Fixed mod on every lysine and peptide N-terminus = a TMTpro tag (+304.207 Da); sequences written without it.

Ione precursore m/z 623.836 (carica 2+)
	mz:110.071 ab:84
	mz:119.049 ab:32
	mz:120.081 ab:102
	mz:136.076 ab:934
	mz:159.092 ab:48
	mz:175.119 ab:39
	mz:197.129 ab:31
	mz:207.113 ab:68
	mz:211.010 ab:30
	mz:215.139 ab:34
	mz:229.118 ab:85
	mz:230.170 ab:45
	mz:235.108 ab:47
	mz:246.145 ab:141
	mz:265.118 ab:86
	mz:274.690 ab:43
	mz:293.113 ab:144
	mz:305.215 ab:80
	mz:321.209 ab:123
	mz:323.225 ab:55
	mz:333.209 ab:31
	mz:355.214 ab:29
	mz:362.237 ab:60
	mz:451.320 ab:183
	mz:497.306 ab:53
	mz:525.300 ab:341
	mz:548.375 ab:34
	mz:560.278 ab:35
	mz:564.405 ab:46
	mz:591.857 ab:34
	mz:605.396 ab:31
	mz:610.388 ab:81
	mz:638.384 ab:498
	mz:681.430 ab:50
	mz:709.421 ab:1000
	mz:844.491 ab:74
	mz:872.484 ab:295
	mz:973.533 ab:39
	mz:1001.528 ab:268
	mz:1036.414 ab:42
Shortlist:
1. GYIAYELN - almost certain
Molecular formula: C52[13C]7H88N10[15N]2O17; Monoisotopic mass: 1245.6566 Da; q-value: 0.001; Protein match: Acetyl-CoA carboxylase 2 (Acacb, E9Q4Z2); Position in protein: 1290-1297; Specificity: one end was not made by the enzyme
Matched peaks: {"b4": 709.42, "immonium Y": 136.08, "b3": 638.38, "b2": 525.30, "b5": 872.48, "b6": 1001.53, "int(YE)": 293.11, "y2": 246.15, "int(YE-28)": 265.12, "y2-17": 229.12, "a3": 610.39, "whole tag": 305.22, "a5": 844.49, "int(AY-28)": 207.11, "b1": 362.24, "a2": 497.31, "a4": 681.43, "int(AY)": 235.11, "a6": 973.53}

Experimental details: Source species: Mus musculus. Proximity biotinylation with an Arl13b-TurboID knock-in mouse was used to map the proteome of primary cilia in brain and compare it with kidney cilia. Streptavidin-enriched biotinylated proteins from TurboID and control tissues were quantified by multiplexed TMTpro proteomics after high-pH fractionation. Recorded for this sample: extract: streptavidin-enriched biotinylated proteins; fraction: fraction 3. Proteins were subjected to digestion with trypsin. Peptide fragmentation: HCD.